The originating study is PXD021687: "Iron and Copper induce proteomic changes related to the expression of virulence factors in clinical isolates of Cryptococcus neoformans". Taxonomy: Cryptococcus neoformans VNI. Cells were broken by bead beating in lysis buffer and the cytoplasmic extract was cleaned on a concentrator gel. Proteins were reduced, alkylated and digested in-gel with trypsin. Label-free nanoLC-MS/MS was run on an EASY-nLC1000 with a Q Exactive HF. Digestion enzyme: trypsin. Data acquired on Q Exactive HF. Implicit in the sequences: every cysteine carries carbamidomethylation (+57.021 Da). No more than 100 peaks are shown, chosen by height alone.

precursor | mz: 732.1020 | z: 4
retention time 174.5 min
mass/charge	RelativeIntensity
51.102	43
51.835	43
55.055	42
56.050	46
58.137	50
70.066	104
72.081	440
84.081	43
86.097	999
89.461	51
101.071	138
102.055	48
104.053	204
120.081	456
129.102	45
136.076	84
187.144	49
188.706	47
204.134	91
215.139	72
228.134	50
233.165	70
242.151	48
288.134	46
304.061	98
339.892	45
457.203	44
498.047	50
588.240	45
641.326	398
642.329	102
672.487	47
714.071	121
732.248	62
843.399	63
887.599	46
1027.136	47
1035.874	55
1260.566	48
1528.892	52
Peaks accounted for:
y_2+	204.13
y_7+	641.33
y_9+	843.40
y_1-H2O+	129.10
y_10-NH3++	457.20
y_23-NH3++	1260.57
a_2+	233.17
VQ internal	228.13
P immonium	70.07
V immonium	72.08
K-NH3 immonium	84.08
L/I immonium	86.10
Q immonium	101.07
E immonium	102.06
M immonium	104.05
F immonium	120.08
Y immonium	136.08
y_7+ 13C	642.33
Suggested sequence: IFQQEHYTENFVQAIFSAMPGGPEGK
P(correct): 60%
Not ruled out: none in contention
Measured neutral mass: 2924.379 Da